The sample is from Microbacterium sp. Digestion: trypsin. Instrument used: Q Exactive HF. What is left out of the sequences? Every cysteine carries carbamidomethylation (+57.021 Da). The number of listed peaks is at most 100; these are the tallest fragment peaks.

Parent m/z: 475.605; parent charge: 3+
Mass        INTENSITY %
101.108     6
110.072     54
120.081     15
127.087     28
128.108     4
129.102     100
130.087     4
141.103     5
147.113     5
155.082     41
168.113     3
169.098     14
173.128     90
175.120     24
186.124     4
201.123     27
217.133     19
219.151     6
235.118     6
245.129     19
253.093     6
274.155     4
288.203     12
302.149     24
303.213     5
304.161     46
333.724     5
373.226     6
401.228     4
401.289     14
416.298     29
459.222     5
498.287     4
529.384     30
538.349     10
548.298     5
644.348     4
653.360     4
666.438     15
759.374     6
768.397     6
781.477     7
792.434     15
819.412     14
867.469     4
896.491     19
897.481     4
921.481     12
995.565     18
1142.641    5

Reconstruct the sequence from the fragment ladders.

The precursor is at m/z 475.605, its charge is 3+, and its neutral mass is 1423.793 Da.

y ladder, read from the C-terminal end, beginning with water plus a proton (19.018):
y1 147.113: +128.095 = K
y2 303.213: +156.100 = R
y3 416.298: +113.085 = L/I
y4 529.384: +113.086 = L/I
y5 666.438: +137.054 = H
y6 781.477: +115.039 = D
y7 896.491: +115.014 = D
y8 995.565: +99.074 = V
y9 1142.641: +147.076 = F
Step from the final y ion to the whole peptide (MH+): 282.16 = an unresolved gap

b series read N-terminus first; origin at a proton (1.007):
b2 186.124: +185.117 = tentatively G + K, order unknown
b 644.348: +458.224 = an unresolved gap
b 759.374: +115.026 = D

b 186.124 plus y 1142.641 differs from the neutral mass plus two protons by 97.04 = P

Sequence with mass gaps: <185.117>PFVDDHLLRK. Any L could be I.

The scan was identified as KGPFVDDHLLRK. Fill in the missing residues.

185.117 = KG (calculated 185.116)
Calculated mass 1423.794 Da; observed 1423.793 Da.

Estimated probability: 99%
Labelled peaks: 147.113 y1 +K, 303.213 y2 +R, 416.298 y3 +L, 529.384 y4 +L, 666.438 y5 +H, 333.724 y5 2+, 781.477 y6 +D, 896.491 y7 +D, 995.565 y8 +V, 498.287 y8 2+, 1142.641 y9 +F, 186.124 b2 +KG, 644.348 b6, 759.374 b7 +D, 129.102 y1-H2O, 130.087 y1-NH3, 168.113 b2-H2O, 169.098 b2-NH3, 101.108 a1, 302.149 internal GPF, 459.222 internal PFVD, 110.072 imm. H, 120.081 imm. F